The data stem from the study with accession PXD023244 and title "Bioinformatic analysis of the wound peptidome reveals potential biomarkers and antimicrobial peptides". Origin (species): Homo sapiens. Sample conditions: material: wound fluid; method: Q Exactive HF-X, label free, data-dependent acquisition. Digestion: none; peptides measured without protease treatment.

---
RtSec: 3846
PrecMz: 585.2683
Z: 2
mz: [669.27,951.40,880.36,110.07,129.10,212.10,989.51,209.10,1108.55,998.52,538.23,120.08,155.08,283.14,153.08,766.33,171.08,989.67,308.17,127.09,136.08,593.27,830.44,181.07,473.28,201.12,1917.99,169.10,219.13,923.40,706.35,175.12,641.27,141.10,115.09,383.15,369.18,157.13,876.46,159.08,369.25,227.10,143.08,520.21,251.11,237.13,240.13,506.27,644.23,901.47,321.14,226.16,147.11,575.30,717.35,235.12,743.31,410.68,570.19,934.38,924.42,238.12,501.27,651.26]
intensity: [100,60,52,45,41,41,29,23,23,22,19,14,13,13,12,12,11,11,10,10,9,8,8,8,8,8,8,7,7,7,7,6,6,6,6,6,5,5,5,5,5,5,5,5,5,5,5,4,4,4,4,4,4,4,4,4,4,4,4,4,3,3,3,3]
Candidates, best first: {"AHVDDMPNALS": "99%"}
Chemical formula: C48H76N14O18S
Explained intensity: 51%
Bonds covered: 6 of 10
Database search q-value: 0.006
Organism: Homo sapiens
Neutral mass: 1168.522 Da
Residues the ladder does not order: A1-H2, P7-N8, L10-S11
Ion assignments:
m/z 110.07: immonium H
m/z 201.12: y2-H2O
m/z 209.10: b2
m/z 212.10: int(PN)
m/z 219.13: y2
m/z 237.13: int(HV)
m/z 283.14: int(PNA)
m/z 308.17: b3
m/z 501.27: y5
m/z 520.21: b5-H2O
m/z 538.23: b5
m/z 641.27: a6
m/z 651.26: b6-H2O
m/z 669.27: b6
m/z 880.36: b8
m/z 923.40: a9
m/z 951.40: b9